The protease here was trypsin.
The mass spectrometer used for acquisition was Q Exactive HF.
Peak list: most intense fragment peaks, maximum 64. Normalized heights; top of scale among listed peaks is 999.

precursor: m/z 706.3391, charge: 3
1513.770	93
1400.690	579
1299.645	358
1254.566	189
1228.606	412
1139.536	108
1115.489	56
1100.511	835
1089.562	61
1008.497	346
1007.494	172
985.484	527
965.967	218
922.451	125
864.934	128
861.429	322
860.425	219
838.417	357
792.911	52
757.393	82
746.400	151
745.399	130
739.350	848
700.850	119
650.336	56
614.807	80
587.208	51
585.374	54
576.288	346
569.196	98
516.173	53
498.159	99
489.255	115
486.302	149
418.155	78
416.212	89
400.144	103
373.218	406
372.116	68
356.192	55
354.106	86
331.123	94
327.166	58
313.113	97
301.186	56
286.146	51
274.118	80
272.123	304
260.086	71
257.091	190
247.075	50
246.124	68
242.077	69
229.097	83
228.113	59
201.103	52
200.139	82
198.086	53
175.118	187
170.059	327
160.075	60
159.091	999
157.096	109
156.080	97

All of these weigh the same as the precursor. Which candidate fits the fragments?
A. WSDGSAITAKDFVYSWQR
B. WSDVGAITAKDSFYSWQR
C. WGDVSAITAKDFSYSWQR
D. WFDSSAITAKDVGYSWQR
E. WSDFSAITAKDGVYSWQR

A; WSDGSAITAKDFVYSWQR.

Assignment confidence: very strong, 99%
Annotated peaks: 159.09 imm. W | 175.12 y1 | 200.14 internal-AK | 242.08 internal-SDG-H2O | 246.12 a2 | 260.09 internal-SDG | 274.12 b2 | 301.19 internal-TAK | 331.12 internal-DGSA | 416.21 internal-TAKD | 489.26 y3 | 576.29 y4 | 614.81 y9++ | 700.85 y11++ | 739.35 y5 | 757.39 y12++ | 792.91 y13++ | 838.42 y6 | 864.93 y15++ | 922.45 y16++ | 965.97 y17++ | 985.48 y7 | 1100.51 y8 | 1115.49 b11-NH3 | 1228.61 y9 | 1299.65 y10 | 1400.69 y11 | 1513.77 y12